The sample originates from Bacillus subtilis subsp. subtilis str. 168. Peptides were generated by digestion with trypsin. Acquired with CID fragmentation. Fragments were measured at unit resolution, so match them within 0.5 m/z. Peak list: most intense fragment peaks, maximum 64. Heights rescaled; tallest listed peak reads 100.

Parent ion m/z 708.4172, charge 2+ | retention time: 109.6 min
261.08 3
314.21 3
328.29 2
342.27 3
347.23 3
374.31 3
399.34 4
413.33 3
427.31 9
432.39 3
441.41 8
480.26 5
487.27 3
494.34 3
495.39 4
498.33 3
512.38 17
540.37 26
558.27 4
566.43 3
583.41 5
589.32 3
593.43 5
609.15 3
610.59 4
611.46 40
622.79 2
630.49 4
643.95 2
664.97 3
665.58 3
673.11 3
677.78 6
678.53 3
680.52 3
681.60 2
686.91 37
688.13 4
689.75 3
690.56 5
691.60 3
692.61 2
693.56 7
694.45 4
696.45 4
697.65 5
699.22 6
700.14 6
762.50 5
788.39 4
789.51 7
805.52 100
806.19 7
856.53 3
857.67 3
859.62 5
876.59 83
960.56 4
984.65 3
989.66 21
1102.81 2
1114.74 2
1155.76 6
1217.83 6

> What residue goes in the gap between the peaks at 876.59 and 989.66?
The spacing of 113.07 matches leucine or isoleucine (L/I), whose residue mass is 113.08.

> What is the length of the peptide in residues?
It has 13 residues.

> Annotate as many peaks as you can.
y7 805.52, y8 876.59, b6 611.46, b5 540.37, y9 989.66, a5 512.38, b4 427.31, y11 1217.83, b10 1155.76, y8-NH3 859.62, b6-H2O 593.43, a6 583.41, a4 399.34, y9(2+) 495.39, b3 314.21, b9 984.65, y4 432.39, a7 680.52, y10 1102.81

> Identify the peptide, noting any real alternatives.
{"VVDLLAPYIK[+43.0058]GGK": "highly likely, 90%"}